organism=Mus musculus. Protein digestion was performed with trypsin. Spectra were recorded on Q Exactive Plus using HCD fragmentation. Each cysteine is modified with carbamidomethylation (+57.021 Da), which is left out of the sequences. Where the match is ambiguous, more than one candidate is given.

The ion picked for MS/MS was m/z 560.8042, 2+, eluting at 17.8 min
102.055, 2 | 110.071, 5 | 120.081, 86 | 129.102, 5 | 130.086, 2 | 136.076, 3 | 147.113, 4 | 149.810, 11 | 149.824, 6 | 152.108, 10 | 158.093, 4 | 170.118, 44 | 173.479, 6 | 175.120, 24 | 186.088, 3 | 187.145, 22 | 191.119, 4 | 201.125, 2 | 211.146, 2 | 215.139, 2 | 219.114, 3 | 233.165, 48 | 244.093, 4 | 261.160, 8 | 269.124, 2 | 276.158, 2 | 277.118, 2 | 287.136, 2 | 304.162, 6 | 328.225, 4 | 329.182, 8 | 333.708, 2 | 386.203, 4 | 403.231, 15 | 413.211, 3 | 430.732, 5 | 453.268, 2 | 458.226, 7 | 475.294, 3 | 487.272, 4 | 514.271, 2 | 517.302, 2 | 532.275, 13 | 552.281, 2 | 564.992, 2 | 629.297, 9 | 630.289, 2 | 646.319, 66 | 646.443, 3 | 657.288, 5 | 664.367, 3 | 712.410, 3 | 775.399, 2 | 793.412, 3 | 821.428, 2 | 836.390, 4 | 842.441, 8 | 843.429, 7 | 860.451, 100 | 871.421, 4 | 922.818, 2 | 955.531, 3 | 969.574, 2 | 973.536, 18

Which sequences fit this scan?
{"FLK[hydroxyisobutyryl]NEVER": "strong, 90%"}

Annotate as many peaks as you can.
860.451 = y6; 120.081 = imm F; 646.319 = y5; 233.165 = a2; 175.120 = y1; 973.536 = y7; 403.231 = y3; 532.275 = y4; 629.297 = y5-NH3; 261.160 = b2; 329.182 = internal K[hydroxyisobutyryl]N; 842.441 = y6-H2O; 458.226 = internal K[hydroxyisobutyryl]NE; 843.429 = y6-NH3; 304.162 = y2; 430.732 = y6++; 328.225 = internal LK[hydroxyisobutyryl]; 487.272 = y7++; 244.093 = internal NE; 158.093 = y1-NH3; 386.203 = y3-NH3; 475.294 = b3; 955.531 = y7-H2O; 287.136 = y2-NH3; 102.055 = imm E

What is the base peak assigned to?
The ion y6 accounts for m/z 860.451: the last 6 residues (KNEVER), charge 1+.

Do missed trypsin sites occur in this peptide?
Zero.

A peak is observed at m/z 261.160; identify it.
mz=261.160; ion=b2; description=the first 2 residues (FL), charge 1+